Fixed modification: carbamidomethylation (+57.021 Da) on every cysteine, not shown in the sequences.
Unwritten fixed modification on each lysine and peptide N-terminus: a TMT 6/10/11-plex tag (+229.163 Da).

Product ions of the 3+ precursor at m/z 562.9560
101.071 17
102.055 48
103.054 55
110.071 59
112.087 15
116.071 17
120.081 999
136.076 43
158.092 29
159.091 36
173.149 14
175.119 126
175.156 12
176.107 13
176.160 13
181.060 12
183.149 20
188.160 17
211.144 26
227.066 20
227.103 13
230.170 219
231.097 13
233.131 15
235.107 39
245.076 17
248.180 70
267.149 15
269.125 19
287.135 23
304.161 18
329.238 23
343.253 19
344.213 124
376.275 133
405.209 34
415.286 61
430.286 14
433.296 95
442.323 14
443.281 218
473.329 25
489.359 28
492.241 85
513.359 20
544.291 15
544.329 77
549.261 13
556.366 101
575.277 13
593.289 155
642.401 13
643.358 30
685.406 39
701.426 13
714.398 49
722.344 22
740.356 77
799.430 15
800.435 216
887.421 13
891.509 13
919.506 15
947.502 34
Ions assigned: 175.119 (y1), 304.161 (y2), 405.209 (y3), 492.241 (y4), 593.289 (y5), 740.356 (y6), 887.421 (y7), 344.213 (b1), 443.281 (b2), 556.366 (b3), 685.406 (b4), 800.435 (b5), 947.502 (b6), 158.092 (y1-17), 287.135 (y2-17), 575.277 (y5-18), 722.344 (y6-18), 415.286 (a2), 919.506 (a6), 227.066 (internal-ED-18), 231.097 (internal-TE), 245.076 (internal-ED), 102.055 (imm E), 112.087 (imm R-17), 120.081 (imm F), 230.170 (cleaved tag)
ID: NVLEDFFTSTER, confident
Mods: only the fixed ones | Monoisotopic mass: 1685.8464 Da | Precursor error: -0.1 ppm | Share of listed intensity explained: 71% | Cleavages seen: 11 of 11 | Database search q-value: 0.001 | Source protein: Tyrosine-protein kinase (lck, I3JN72) | Taxon: Oreochromis niloticus | Order not fixed by the main ion series: none

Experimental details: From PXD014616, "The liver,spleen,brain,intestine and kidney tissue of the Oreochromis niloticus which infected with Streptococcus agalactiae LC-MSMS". In terms of species, the sample is from Oreochromis niloticus niloticus. Experimental condition: fraction: 10. The protease here was trypsin. The instrument was Q Exactive, and the fragmentation method was HCD.